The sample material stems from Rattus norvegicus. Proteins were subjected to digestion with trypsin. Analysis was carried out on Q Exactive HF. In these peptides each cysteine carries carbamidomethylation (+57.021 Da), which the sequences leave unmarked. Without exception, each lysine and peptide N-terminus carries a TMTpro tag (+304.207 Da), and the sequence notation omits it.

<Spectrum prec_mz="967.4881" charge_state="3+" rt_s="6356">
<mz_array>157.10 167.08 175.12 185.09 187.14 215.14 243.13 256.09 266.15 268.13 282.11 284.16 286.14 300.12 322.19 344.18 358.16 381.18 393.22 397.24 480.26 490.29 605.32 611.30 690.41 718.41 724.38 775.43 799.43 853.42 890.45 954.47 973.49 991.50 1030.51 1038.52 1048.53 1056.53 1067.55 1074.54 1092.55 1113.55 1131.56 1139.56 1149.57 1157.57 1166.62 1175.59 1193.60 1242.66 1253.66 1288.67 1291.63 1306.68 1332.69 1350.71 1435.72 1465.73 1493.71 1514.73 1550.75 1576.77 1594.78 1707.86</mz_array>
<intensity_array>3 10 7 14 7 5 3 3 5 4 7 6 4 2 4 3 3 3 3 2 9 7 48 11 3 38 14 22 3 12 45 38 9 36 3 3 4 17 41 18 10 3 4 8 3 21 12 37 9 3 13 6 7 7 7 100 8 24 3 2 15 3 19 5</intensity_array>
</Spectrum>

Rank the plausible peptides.
* GQDLGDTTTLEDPSVITEIMSAFR: 0.99

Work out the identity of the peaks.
[(1350.71, "y12"), (605.32, "b3"), (890.45, "b6"), (1067.55, "y9"), (954.47, "y8"), (718.41, "b4"), (1175.59, "b9-18"), (991.50, "b7"), (1465.73, "y13"), (775.43, "b5"), (1594.78, "y14"), (1074.54, "b8-18"), (1550.75, "b12"), (724.38, "y6"), (185.09, "int(PS)"), (1253.66, "y11"), (853.42, "y7"), (1166.62, "y10"), (611.30, "y5"), (1092.55, "b8"), (167.08, "int(PS-18)"), (480.26, "y4"), (973.49, "b7-18"), (1193.60, "b9"), (1139.56, "y21-18(2+)"), (1435.72, "b11"), (175.12, "y1"), (490.29, "b2"), (282.11, "int(DPS-18)"), (1306.68, "b10"), (1332.69, "y12-18"), (187.14, "int(TL-28)"), (284.16, "int(PSV)"), (1288.67, "b10-18"), (266.15, "int(PSV-18)"), (215.14, "int(TL)"), (1707.86, "y15"), (322.19, "y2"), (286.14, "int(DLG)"), (358.16, "int(LED)"), (157.10, "int(PS-28)"), (344.18, "int(TLE)"), (1576.77, "y14-18"), (393.22, "y3"), (690.41, "a4"), (243.13, "int(LE)"), (397.24, "int(PSVI)"), (300.12, "int(DPS)")]

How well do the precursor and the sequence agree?
We calculate m/z 967.4888, so the error is -0.7 ppm.

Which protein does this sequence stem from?
Acetyl-coenzyme A synthetase (Acss1, D3ZZN3), residues 649 to 672.

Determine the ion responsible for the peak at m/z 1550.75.
The peak at m/z 1550.75 is the ion b12, which here means the first 12 residues (GQDLGDTTTLED), charge 1+.